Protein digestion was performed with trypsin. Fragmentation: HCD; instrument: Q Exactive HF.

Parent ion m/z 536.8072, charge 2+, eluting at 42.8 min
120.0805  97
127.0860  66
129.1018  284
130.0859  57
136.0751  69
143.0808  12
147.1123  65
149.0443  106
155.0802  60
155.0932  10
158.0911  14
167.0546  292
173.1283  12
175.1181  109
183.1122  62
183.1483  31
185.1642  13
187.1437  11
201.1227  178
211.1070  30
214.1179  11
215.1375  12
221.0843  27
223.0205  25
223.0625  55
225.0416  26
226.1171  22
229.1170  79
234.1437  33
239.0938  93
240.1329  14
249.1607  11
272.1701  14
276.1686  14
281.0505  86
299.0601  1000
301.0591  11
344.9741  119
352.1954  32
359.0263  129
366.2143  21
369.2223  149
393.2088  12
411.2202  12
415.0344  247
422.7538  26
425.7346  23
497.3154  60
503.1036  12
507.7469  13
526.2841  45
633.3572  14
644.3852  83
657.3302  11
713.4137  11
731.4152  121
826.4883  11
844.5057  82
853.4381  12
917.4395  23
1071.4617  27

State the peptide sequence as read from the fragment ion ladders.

Precursor (2+) at m/z 536.8072: neutral mass 1071.600 Da.

We read the y series from the C-terminus, starting from water plus a proton (19.018):
y1 175.1181: +156.1003 = R
y2 272.1701: +97.0520 = P
y3 369.2223: +97.0522 = P
y4 497.3154: +128.0931 = K
y5 644.3852: +147.0698 = F
y6 731.4152: +87.0300 = S
y7 844.5057: +113.0905 = L/I
Gap from the last y ion to MH+: 228.10 = a gap that may be D + L/I, or E + V, or M + P, or N + N (this step gives no order)

So far the sequence reads {228.10}LSFKPPR, with masses in place of the unread parts. Read L as L or I.

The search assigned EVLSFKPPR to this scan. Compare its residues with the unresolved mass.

228.10 = EV (calculated 228.111)
Whole peptide: calculated 1071.608 Da, measured 1071.600.

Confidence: firm, 99%
Matched peaks: imm F 120.0805 | y1-NH3 158.0911 | y1 175.1181 | a2 201.1227 | b2-H2O 211.1070 | b2 229.1170 | y4 2+ 249.1607 | y2 272.1701 | y3-NH3 352.1954 | y6 2+ 366.2143 | y3 369.2223 | b4-H2O 411.2202 | y7 2+ 422.7538 | y4 497.3154 | y5 644.3852 | y6 731.4152 | y7-H2O 826.4883 | y7 844.5057